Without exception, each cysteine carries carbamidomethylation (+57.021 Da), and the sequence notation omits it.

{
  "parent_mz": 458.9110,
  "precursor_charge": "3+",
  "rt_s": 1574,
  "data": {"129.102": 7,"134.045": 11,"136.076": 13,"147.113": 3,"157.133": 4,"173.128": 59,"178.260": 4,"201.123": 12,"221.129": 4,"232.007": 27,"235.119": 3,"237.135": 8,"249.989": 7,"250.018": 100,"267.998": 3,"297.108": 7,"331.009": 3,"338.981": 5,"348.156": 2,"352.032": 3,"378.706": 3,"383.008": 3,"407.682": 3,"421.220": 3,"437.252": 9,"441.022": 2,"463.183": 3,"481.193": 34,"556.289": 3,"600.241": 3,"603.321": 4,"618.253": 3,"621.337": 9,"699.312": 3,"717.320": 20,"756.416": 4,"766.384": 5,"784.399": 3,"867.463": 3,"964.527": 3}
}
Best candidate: KTFMALNHGLDK (confidence 60%); something else (confidence 40%)
Peaks accounted for:
129.102: y1-18
147.113: y1
867.463: y8

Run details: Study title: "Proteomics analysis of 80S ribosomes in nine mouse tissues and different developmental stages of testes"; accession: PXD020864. The specimen is from Mus musculus. Experimental condition: material: testis; time: 4 weeks postnatal; extract: 80S ribosome (monosome) proteins. The proteins were cleaved with trypsin. MS instrument: Orbitrap Fusion Lumos | fragmentation: HCD.